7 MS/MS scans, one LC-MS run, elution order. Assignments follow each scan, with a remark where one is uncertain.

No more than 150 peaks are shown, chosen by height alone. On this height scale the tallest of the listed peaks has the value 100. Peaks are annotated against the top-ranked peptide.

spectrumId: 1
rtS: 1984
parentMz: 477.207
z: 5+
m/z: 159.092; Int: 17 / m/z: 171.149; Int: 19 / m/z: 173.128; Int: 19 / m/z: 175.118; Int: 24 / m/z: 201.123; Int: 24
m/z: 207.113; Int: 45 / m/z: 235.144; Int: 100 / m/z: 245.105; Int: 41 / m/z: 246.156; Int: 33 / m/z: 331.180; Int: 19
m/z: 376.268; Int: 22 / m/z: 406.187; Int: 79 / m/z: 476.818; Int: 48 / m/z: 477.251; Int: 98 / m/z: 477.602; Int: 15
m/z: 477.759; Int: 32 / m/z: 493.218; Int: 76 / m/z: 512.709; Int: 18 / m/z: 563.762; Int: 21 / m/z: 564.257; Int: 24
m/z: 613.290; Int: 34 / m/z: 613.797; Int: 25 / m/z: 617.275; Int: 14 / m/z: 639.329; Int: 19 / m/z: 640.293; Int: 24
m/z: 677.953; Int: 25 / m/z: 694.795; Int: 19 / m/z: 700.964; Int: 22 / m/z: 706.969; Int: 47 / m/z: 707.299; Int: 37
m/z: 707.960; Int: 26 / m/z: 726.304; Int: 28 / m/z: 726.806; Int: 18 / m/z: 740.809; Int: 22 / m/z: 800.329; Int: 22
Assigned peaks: 159.092 (Imm-W) | 175.118 (y1) | 235.144 (a2) | 246.156 (y2) | 406.187 (y3) | 493.218 (y4) | 512.709 (y8^2+) | 640.293 (y5) | 677.953 (y15^3+) | 706.969 (y16^3+) | 707.299 (y16^3+ isotope) | 800.329 (y6)
Rank 1: YVSFEDRHWHHSC(+57.02)FSC(+57.02)AR picked at isotope +1 [0.99]
Theoretical neutral mass: 2380.0014 Da

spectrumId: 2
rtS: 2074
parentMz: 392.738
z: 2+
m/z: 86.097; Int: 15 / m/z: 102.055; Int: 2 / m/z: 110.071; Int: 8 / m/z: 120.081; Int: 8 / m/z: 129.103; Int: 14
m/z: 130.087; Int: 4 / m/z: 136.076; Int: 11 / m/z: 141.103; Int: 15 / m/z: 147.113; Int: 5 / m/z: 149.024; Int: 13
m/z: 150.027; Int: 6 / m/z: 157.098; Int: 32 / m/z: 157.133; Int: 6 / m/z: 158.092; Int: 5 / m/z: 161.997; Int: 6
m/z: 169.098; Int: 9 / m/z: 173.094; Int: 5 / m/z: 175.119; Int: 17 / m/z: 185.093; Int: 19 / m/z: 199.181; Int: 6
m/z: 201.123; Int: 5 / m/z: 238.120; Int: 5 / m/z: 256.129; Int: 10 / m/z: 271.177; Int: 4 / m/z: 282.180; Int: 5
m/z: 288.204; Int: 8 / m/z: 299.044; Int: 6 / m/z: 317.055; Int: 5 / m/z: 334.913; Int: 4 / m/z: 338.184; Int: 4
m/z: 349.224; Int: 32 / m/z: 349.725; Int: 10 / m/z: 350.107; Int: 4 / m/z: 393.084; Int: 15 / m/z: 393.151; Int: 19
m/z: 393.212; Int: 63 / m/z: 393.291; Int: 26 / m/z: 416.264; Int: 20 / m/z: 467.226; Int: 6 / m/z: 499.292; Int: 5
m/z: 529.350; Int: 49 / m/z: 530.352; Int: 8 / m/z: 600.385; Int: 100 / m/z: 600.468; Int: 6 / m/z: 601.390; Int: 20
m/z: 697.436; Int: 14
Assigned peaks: 86.097 (Imm-L/I) | 141.103 (int. PA-CO) | 157.098 (a2) | 158.092 (y1-NH3) | 169.098 (int. PA) | 175.119 (y1) | 185.093 (b2) | 238.120 (b3-H2O) | 256.129 (b3) | 271.177 (y2-NH3) | 282.180 (int. PAL) | 288.204 (y2) | 349.224 (y6^2+) | 349.725 (y6^2+ isotope) | 416.264 (y3) | 529.350 (y4) | 530.352 (y4 isotope) | 600.385 (y5) | 601.390 (y5 isotope) | 697.436 (y6)
Rank 1: SPALQIR [0.98]
Theoretical neutral mass: 783.4603 Da

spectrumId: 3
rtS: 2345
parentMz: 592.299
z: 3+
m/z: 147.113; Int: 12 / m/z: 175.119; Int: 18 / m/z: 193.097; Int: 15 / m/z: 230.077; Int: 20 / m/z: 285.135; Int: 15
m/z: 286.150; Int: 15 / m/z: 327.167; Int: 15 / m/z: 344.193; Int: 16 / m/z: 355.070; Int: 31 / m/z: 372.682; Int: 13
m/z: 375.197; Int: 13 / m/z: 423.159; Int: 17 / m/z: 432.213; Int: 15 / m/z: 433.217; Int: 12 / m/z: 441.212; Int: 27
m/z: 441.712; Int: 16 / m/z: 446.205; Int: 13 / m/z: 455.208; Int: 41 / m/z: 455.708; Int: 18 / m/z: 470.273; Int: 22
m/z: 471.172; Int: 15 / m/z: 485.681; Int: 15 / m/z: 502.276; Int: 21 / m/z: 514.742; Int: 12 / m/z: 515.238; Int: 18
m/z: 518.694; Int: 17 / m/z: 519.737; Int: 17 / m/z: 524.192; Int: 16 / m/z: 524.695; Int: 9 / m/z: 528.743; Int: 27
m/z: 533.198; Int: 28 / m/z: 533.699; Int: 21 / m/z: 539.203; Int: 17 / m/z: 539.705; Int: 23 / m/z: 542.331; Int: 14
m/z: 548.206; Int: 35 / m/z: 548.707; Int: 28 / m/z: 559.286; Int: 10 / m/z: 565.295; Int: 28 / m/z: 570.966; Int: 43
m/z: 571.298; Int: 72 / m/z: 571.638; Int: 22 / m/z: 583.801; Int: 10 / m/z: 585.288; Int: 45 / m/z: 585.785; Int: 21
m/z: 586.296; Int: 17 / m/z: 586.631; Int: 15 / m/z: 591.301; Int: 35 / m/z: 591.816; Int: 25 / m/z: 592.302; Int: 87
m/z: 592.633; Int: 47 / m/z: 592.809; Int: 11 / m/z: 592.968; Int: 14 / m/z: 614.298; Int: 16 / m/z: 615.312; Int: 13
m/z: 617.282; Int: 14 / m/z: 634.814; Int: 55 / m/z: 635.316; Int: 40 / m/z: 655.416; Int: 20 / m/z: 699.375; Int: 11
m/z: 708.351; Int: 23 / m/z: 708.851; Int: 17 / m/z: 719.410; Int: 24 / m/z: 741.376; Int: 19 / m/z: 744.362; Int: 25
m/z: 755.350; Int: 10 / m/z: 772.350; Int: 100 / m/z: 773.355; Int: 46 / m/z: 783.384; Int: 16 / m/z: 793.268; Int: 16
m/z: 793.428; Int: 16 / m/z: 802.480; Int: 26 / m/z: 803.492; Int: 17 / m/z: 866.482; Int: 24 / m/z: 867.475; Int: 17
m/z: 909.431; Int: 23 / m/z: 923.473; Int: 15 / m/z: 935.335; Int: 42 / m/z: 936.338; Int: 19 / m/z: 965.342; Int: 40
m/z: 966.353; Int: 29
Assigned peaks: 147.113 (y1) | 344.193 (y3-CH4SO) | 446.205 (b6-H2O^2+) | 455.208 (b6^2+) | 455.708 (b6^2+ isotope) | 470.273 (y8-CH4SO^2+) | 502.276 (y8^2+) | 519.737 (b7-H2O^2+) | 528.743 (b7^2+) | 542.331 (y5-CH4SO) | 570.966 (parent-CH4SO^3+) | 571.298 (parent-CH4SO^3+ isotope) | 571.638 (parent-CH4SO^3+ 2nd isotope) | 585.288 (b8^2+) | 585.785 (b8^2+ isotope) | 592.302 (parent^3+) | 592.633 (parent^3+ isotope) | 592.968 (parent^3+ 2nd isotope) | 617.282 (b4-H2O) | 634.814 (b9^2+) | 635.316 (b9^2+ isotope) | 655.416 (y6-CH4SO) | 719.410 (y6) | 741.376 (b11^2+) | 744.362 (a5) | 772.350 (b5) | 773.355 (b5 isotope) | 802.480 (y7-CH4SO) | 866.482 (y7)
Rank 1: FREW(+15.99)HHFLVVNM(+15.99)K [0.60] / FREWH(+15.99)HFLVVNM(+15.99)K [0.10]
Same sequence; the site is what is uncertain.

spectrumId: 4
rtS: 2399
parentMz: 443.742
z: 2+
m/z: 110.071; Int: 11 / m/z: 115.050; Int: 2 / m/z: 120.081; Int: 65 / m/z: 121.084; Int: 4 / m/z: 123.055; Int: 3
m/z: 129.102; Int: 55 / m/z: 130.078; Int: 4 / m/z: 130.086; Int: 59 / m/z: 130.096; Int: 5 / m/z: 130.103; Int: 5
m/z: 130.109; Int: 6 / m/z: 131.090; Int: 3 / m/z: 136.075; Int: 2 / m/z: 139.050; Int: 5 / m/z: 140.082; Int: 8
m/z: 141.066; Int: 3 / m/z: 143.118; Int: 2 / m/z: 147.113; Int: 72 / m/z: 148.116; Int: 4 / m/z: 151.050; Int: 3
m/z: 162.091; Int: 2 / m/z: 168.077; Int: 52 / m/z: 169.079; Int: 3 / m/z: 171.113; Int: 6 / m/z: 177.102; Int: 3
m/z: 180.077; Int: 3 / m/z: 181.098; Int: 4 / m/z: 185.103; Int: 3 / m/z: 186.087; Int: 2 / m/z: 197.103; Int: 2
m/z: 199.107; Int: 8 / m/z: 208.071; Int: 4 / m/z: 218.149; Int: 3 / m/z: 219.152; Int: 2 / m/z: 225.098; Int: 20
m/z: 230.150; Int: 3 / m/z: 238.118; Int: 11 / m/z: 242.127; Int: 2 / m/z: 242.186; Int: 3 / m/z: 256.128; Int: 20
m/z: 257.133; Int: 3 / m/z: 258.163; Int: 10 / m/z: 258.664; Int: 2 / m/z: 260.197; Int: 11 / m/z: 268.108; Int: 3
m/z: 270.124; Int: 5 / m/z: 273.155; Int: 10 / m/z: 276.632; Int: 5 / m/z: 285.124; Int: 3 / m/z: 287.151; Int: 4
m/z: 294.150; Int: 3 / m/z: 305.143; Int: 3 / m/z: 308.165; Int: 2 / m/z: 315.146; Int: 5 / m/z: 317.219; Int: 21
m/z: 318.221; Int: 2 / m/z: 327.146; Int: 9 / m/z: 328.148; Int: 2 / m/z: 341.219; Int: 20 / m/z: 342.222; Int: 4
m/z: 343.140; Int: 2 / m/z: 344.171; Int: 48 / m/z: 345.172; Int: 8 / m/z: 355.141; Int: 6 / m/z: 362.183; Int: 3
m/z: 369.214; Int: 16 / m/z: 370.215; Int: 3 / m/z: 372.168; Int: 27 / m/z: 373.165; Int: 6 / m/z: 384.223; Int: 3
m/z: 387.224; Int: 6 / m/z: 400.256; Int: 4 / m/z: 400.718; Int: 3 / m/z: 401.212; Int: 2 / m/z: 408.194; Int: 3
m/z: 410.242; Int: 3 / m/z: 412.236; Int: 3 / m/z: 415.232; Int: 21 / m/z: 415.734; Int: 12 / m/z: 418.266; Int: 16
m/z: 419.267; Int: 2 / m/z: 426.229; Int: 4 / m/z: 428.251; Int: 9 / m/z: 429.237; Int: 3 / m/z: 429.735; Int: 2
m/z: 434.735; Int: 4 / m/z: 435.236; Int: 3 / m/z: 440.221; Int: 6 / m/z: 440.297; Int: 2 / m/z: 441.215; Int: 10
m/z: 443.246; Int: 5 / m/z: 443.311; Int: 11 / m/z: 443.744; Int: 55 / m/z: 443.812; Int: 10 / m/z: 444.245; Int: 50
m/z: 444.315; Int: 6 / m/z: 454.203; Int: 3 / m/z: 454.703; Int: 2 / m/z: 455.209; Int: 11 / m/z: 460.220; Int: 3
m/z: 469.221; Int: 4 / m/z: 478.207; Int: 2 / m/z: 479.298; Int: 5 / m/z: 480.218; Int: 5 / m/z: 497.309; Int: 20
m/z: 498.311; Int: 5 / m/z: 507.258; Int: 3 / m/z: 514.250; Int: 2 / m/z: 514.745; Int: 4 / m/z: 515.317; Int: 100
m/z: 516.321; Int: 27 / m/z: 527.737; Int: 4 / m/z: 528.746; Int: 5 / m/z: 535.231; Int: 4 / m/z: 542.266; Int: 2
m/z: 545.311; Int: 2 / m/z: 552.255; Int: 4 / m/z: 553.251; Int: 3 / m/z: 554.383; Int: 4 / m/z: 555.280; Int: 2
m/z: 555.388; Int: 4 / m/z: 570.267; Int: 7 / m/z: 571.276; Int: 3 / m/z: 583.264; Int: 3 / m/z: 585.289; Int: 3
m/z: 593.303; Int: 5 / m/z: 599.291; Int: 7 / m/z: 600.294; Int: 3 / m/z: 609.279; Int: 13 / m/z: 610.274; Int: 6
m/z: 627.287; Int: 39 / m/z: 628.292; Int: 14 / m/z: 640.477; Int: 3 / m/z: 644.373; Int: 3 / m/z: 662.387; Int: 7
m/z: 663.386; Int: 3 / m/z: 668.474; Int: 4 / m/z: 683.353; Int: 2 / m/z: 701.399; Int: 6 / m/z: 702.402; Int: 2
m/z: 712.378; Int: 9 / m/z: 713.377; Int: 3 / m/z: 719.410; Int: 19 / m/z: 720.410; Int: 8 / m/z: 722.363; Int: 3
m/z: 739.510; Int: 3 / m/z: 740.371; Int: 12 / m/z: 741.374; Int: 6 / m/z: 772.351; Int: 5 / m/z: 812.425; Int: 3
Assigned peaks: no ion series assigned
Rank 1: no reliable match

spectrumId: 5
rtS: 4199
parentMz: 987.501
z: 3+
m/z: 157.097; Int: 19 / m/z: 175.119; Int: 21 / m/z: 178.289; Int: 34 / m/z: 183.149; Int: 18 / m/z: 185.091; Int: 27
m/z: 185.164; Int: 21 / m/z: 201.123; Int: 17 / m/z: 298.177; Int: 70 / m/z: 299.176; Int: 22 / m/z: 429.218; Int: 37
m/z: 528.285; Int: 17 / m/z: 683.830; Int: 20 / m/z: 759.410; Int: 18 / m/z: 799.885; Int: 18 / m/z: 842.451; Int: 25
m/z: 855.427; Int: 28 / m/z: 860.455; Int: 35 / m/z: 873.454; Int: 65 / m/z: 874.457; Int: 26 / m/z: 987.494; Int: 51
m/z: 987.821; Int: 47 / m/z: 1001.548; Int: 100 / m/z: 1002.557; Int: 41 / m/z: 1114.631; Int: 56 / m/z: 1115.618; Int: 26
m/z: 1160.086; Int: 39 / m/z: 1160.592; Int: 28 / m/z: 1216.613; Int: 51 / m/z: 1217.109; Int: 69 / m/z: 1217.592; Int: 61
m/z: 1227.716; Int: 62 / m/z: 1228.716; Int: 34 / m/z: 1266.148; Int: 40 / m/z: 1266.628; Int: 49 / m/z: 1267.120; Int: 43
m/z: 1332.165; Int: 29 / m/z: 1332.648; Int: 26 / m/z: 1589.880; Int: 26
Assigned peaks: 157.097 (a2) | 175.119 (y1) | 185.091 (b2) | 298.177 (b3) | 429.218 (b4) | 528.285 (b5) | 759.410 (y7) | 860.455 (y15^2+) | 873.454 (y8) | 874.457 (y8 isotope) | 1001.548 (y9) | 1002.557 (y9 isotope) | 1114.631 (y10) | 1216.613 (y21^2+) | 1217.109 (y21^2+ isotope) | 1227.716 (y11) | 1228.716 (y11 isotope) | 1266.148 (y22^2+)
Rank 1: SPLMVNSNYYAMDFVLIKNTNVQAAR picked at isotope +1 [0.90]
Theoretical neutral mass: 2958.4732 Da

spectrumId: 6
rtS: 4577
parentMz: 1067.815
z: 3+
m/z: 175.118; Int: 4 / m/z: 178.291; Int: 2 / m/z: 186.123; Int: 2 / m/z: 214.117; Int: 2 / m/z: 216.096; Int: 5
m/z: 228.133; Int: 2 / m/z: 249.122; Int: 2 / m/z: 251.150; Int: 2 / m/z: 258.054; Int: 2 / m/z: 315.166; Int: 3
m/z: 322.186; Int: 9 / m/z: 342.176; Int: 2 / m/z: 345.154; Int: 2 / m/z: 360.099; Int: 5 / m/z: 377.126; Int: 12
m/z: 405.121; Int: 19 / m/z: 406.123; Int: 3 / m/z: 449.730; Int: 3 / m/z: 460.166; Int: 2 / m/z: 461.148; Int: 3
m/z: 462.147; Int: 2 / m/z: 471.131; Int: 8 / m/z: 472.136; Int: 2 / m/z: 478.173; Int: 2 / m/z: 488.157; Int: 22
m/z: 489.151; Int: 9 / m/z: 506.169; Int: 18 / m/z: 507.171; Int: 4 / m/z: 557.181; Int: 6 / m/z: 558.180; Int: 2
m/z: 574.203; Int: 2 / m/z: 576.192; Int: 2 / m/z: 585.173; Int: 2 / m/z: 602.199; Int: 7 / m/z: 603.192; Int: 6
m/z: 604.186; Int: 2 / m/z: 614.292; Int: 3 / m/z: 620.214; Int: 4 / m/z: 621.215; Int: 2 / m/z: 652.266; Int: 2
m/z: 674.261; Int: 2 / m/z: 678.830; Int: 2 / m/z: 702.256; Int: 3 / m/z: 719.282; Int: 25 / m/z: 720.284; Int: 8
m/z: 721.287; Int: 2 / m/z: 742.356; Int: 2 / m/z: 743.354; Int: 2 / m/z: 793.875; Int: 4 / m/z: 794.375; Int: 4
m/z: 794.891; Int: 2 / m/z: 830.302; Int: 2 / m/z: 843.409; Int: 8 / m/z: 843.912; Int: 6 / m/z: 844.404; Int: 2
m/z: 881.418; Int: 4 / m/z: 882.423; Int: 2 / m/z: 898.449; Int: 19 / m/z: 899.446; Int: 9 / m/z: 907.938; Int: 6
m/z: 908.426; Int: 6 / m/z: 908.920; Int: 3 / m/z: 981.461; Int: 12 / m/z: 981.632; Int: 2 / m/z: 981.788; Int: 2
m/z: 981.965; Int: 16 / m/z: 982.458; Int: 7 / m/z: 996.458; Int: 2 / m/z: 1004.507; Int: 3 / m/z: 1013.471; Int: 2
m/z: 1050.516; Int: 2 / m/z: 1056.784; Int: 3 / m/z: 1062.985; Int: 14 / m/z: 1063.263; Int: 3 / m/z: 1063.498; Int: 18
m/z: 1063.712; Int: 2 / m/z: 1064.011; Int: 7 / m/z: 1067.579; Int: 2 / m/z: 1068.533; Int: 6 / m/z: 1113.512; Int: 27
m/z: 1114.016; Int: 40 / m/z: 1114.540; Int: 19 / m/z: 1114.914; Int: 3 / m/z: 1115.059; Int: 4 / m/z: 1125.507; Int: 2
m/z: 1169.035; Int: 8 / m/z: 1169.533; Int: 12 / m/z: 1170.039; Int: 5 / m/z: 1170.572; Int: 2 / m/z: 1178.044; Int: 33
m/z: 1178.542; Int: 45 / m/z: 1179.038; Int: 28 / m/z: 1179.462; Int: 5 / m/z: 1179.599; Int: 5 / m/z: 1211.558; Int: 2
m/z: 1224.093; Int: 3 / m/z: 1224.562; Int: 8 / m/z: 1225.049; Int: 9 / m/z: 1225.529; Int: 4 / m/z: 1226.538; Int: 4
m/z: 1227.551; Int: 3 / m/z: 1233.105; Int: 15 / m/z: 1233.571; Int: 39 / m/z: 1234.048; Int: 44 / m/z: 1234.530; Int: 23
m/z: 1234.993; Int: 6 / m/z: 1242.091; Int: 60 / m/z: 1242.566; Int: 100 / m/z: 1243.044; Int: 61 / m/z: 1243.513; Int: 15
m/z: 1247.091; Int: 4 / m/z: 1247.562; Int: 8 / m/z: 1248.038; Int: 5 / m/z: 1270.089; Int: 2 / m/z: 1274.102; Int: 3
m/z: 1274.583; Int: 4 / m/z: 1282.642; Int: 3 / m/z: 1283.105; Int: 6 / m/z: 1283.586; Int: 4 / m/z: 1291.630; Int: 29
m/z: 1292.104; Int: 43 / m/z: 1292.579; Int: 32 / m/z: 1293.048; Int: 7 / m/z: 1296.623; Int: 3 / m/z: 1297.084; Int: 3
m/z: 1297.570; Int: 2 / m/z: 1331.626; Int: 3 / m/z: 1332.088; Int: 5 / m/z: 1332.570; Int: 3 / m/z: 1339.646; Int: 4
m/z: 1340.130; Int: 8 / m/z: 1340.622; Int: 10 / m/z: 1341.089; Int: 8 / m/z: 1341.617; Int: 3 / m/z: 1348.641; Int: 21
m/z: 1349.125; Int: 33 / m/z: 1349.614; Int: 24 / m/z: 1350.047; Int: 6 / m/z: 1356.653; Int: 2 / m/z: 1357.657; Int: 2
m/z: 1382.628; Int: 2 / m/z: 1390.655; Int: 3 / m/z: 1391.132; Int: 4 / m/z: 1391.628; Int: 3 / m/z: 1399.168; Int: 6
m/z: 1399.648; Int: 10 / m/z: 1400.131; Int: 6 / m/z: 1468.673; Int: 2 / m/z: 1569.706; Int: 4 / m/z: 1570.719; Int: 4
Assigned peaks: 175.118 (y1) | 186.123 (int. NV-CO) | 214.117 (int. NV) | 216.096 (int. TN) | 228.133 (int. VQ) | 249.122 (int. FT) | 258.054 (b2) | 315.166 (int. TNV) | 322.186 (y2) | 342.176 (int. NVQ) | 377.126 (a3) | 405.121 (b3) | 406.123 (b3 isotope) | 449.730 (y6^2+) | 478.173 (a4) | 488.157 (b4-H2O) | 489.151 (b4-NH3) | 506.169 (b4) | 507.171 (b4 isotope) | 602.199 (b5-H2O) | 603.192 (b5-NH3) | 614.292 (y4) | 620.214 (b5) | 621.215 (b5 isotope) | 678.830 (y10^2+) | 702.256 (b6-NH3) | 719.282 (b6) | 720.284 (b6 isotope) | 721.287 (b6 2nd isotope) | 743.354 (y11^2+) | 793.875 (y12^2+) | 794.375 (y12^2+ isotope) | 830.302 (b7-NH3) | 843.409 (y13^2+) | 843.912 (y13^2+ isotope) | 881.418 (y6-NH3) | 882.423 (y6-NH3 isotope) | 898.449 (y6) | 899.446 (y6 isotope) | 907.938 (y14^2+) | 981.461 (y15^2+) | 981.965 (y15^2+ isotope) | 982.458 (y15^2+ 2nd isotope) | 996.458 (y7-NH3) | 1013.471 (y7) | 1062.985 (y16^2+) | 1113.512 (y17^2+) | 1114.016 (y17^2+ isotope) | 1125.507 (y8-NH3) | 1169.035 (y18-H2O^2+) | 1169.533 (y18-H2O^2+ isotope) | 1170.039 (y18-H2O^2+ 2nd isotope) | 1178.044 (y18^2+) | 1178.542 (y18^2+ isotope) | 1179.038 (y18^2+ 2nd isotope) | 1233.571 (y19-NH3^2+) | 1242.091 (y19^2+) | 1283.105 (y20-NH3^2+) | 1339.646 (y10-NH3) | 1340.130 (y21-NH3^2+) | 1340.622 (y21-NH3^2+ isotope) | 1348.641 (y21^2+) | 1356.653 (y10) | 1357.657 (y10 isotope) | 1390.655 (y22-NH3^2+) | 1399.168 (y22^2+) | 1468.673 (y11-NH3) | 1569.706 (y12-NH3) | 1570.719 (y12-NH3 isotope)
Rank 1: C(+57.02)N(-17.03)FTNVQETYFEVTELTEDQRYEFR [0.40]

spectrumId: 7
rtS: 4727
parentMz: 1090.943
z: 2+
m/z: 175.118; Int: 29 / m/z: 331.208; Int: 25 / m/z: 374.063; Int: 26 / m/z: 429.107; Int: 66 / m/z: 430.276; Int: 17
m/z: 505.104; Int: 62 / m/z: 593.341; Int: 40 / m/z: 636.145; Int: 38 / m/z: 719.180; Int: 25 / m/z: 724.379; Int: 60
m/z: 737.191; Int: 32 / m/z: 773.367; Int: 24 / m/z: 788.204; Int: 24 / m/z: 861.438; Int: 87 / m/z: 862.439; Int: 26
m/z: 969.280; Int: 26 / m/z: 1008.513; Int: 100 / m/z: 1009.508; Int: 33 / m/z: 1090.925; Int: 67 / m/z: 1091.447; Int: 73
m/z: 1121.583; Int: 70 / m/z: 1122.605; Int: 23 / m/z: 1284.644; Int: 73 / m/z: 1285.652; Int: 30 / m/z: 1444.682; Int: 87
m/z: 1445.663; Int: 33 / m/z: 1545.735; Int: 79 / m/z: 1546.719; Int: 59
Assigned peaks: 175.118 (y1) | 331.208 (y3) | 374.063 (b3) | 430.276 (y4) | 505.104 (b4) | 593.341 (y5) | 636.145 (b5) | 719.180 (b6-H2O) | 724.379 (y6) | 737.191 (b6) | 773.367 (y12^2+) | 861.438 (y7) | 862.439 (y7 isotope) | 1008.513 (y8) | 1009.508 (y8 isotope) | 1121.583 (y9) | 1284.644 (y10) | 1285.652 (y10 isotope) | 1444.682 (y11) | 1545.735 (y12)
Rank 1: C(+39.99)DDMMTC(+57.02)YLFHMYVGVR [0.70]

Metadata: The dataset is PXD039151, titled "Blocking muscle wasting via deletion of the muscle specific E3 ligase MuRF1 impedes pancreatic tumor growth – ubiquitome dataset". Species of origin: Mus musculus. Tibialis anterior muscles pooled per group (3-6 mice), proteins extracted and trypsin digested, diGly (K-ε-GG) peptides enriched with the PTMScan Ubiquitin Remnant Motif kit, LC-MS/MS on Orbitrap Fusion Lumos. The sample: material: tibialis anterior muscle (pooled); extract: diGly (K-ε-GG) ubiquitin remnant peptide enrichment. Enzyme: trypsin. Fragmentation: HCD; instrument: Orbitrap Fusion Lumos.